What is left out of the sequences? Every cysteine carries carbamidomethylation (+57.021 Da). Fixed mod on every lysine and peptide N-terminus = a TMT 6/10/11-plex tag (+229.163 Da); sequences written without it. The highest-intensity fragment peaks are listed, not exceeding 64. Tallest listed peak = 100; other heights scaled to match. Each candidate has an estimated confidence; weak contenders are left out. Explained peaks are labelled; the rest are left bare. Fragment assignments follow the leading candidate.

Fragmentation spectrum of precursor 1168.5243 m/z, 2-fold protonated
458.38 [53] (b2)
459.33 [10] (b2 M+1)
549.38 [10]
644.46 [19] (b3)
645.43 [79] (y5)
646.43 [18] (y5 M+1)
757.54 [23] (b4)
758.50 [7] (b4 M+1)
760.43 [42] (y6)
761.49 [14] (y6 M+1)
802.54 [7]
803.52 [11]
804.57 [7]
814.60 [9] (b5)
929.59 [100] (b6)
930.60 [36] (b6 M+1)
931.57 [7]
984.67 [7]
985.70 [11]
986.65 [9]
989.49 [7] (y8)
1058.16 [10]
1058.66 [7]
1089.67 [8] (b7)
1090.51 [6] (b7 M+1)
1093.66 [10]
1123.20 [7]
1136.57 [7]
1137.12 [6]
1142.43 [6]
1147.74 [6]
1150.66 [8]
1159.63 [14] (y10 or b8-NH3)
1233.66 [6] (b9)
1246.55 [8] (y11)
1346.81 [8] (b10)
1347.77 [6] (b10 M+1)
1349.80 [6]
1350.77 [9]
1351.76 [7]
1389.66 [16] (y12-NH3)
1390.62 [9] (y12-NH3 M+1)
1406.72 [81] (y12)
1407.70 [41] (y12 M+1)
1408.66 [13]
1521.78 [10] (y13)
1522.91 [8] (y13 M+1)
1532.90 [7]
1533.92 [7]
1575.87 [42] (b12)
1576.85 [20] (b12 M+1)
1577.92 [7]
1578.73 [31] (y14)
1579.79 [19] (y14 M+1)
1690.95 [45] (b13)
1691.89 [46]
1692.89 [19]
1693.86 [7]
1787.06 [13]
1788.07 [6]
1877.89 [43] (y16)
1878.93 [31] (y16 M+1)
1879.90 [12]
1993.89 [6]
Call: LDWLGN(deam)CSGLNDDSYGYR with an M+1 precursor - high, 90%
PTMs: deamidation on N6; Elemental formula: C98[13C]4H148N25[15N]O35S; Calculated mass: 2334.0426 Da; Explained intensity: 74%; Bond coverage: 10 of 17; From protein: Sodium/potassium-transporting ATPase subunit beta-1 (Atp1b1, P14094); Position in protein: 153-170; Species: Mus musculus; Residues whose order the peaks leave open: L1-D2, S8-G9, N11-D12, S14-R18

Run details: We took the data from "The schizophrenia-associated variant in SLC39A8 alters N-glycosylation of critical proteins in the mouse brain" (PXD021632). Derived from Mus musculus. The study asks whether the schizophrenia-associated A391T variant of the manganese transporter SLC39A8 changes protein N-glycosylation in the brain, using homozygous knock-in mice compared with wild type. Cortex N-glycopeptides from several mice were enriched, TMT-labelled, pooled and fractionated by high-pH reversed phase. These runs are fractions of one multiplexed pool. Experimental condition: material: cerebral cortex; time: adult; extract: N-glycopeptides (HILIC and multi-lectin enrichment, PNGase F deglycosylated); fraction: 13. Enzymatic digestion was performed using trypsin. Instrument: Orbitrap Fusion Lumos, CID. Fragment m/z values are accurate only to about 0.5.